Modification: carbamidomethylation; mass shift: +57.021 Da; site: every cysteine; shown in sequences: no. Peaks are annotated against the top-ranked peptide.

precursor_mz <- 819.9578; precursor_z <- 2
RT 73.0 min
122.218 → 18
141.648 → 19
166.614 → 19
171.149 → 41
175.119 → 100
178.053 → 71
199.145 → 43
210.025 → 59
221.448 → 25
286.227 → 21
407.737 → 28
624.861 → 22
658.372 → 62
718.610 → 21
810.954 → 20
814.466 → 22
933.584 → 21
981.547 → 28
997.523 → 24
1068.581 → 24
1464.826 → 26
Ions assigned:
ion	m/z
y1 +R	175.119
y6	658.372
y7 +R	814.466
y7++	407.737
b2 +VV	199.145
b9	981.547
y9-NH3	997.523
a2	171.149
precursor-H2O++	810.954
Sequence: VVLNQAAERPAPFAR
Chance of being right: 0.90
Modifications: none
Calculated mass: 1637.9002 Da
Mass error: +0.5 ppm
Source protein: Mitochondrial ribosomal protein L22 (CHLRE_05g242950v5, A0A2K3DSG6)
Measured neutral mass: 1637.901 Da

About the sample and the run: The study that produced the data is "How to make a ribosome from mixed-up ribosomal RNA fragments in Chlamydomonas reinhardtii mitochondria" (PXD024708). The sample was obtained from Chlamydomonas reinhardtii. Proteins were cut into peptides with trypsin. These spectra were measured on Q Exactive.